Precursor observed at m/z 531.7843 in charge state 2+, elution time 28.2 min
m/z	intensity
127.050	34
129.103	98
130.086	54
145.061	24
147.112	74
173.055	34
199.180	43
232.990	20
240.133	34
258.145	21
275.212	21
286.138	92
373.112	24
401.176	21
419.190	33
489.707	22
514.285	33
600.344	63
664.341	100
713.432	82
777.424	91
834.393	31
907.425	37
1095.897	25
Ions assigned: 147.112 -> y1, 664.341 -> y5, 777.424 -> y6, 173.055 -> b2, 286.138 -> b3, 129.103 -> y1-H2O, 130.086 -> y1-NH3, 600.344 -> y5-CH4SO, 713.432 -> y6-CH4SO, 145.061 -> a2, 258.145 -> a3
Hits: {"GDILM(ox)NQKK": "firm"}
Elemental formula: C44H79N13O15S
Calculated mass: 1061.5539 Da
Mass error: +0.1 ppm
Matched intensity: 66%
Protein match: Protein O-mannosyl-transferase TMTC3 (TMTC3, Q6ZXV5)
Protein positions: 744-752
Protein's organism: Homo sapiens
Residues the ladder does not order: G1-D2, M5-K8

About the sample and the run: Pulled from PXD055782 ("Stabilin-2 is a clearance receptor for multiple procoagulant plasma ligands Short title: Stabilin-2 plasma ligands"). Source organism: Homo sapiens. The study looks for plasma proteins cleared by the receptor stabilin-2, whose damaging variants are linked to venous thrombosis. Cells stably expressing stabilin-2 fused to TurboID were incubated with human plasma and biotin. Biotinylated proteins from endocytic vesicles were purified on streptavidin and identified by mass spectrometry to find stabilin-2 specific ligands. Sample conditions: material: cultured cells incubated with human plasma; treatment: human plasma and biotin (TurboID proximity labeling); extract: streptavidin pull-down of biotinylated proteins. The proteins were cleaved with trypsin. Peptides were fragmented with HCD and the spectra were recorded on Q Exactive.